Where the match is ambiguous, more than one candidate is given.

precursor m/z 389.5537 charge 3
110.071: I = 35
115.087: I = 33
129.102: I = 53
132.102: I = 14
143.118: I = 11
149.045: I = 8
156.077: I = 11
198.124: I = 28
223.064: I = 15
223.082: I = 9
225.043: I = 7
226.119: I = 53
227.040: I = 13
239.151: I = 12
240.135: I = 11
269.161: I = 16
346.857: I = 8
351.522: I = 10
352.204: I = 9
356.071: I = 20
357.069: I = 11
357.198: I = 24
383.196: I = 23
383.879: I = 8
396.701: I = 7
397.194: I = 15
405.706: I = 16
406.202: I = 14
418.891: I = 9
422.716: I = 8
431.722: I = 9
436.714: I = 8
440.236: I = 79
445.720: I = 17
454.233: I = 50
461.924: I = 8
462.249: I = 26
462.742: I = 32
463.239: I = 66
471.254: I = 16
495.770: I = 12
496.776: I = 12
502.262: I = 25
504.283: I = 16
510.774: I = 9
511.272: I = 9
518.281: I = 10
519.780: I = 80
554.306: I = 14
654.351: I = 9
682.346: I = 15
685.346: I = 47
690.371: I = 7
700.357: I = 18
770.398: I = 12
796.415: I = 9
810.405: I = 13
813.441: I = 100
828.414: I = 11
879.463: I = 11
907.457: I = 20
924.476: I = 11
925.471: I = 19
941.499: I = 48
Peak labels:
y1 +L: 132.10
y2 +H: 269.16
y4 +RE: 554.31
y5 +M: 685.35
y6 +K: 813.44
y7 +Q: 941.50
y7++: 471.25
y8++ +P: 519.78
y8+++: 346.86
b8++: 518.28
y6-NH3: 796.42
y7-NH3: 924.48
y7-H2O++: 462.25
y7-NH3++: 462.74
y8-H2O++: 510.77
y8-NH3++: 511.27
precursor-NH3+++: 383.88
int. PQKMRE: 770.40
immonium H: 110.07
First choice: KPQKMREHL, 99%
Elemental formula: C50H87N17O13S; Monoisotopic mass: 1165.6390 Da; Mass error: +0.2 ppm; Backbone bonds with an ion: 7 of 8; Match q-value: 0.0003; Organism: Homo sapiens; Observed mass: 1165.639 Da; Residues the ladder does not order: R6-E7

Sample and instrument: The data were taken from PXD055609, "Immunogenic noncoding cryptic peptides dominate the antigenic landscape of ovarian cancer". Material from Homo sapiens was analysed. Conditions of this sample: clinical group: metastatic ovarian cancer; extract: HLA class I immunopeptidome. The peptides were measured without protease digestion. Data were collected with HCD fragmentation on Orbitrap Eclipse.